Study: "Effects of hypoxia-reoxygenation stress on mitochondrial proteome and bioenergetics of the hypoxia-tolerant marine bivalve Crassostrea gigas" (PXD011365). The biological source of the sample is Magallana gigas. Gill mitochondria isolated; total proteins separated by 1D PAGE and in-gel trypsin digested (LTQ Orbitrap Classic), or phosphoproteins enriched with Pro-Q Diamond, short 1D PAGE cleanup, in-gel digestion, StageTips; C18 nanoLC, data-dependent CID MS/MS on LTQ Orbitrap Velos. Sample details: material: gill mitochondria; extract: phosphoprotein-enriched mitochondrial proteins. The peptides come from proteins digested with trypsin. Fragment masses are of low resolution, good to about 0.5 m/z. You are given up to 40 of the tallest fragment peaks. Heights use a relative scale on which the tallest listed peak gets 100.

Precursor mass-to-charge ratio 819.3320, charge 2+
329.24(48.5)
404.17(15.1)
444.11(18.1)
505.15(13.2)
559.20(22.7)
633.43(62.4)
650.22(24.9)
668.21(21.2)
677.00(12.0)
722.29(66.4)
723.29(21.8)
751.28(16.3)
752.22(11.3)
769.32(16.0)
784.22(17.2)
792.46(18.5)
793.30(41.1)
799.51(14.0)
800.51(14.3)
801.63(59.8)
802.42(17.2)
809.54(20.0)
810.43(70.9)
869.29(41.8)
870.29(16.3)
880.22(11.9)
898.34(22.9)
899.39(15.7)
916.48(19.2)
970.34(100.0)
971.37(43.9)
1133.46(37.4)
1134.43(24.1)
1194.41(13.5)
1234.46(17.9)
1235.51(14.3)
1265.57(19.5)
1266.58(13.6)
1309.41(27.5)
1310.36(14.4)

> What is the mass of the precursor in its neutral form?
1636.649 Da, found by subtracting 1.00728 from the m/z and multiplying the difference by 2.

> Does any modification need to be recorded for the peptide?
Yes - carbamidomethylation on C1.

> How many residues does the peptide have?
It contains 13 residues.

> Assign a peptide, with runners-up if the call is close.
C(+57.02)DQTYTFYDDPGR
Chance of being right: 99%
Other candidates: n/a

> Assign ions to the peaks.
970.34 -> y8, 810.43 -> parent-H2O(2+), 722.29 -> y6, 329.24 -> y3, 971.37 -> y8 isotope, 869.29 -> y7, 1133.46 -> y9, 1309.41 -> b10, 650.22 -> b5-H2O, 1134.43 -> y9 isotope, 898.34 -> b7-H2O, 559.20 -> y5, 723.29 -> y6 isotope, 668.21 -> b5, 444.11 -> y4, 1234.46 -> y10, 751.28 -> b6-H2O, 870.29 -> y7 isotope, 769.32 -> b6, 899.39 -> b7-H2O isotope, 404.17 -> b3, 1310.36 -> b10 isotope, 1235.51 -> y10 isotope, 1194.41 -> b9, 505.15 -> b4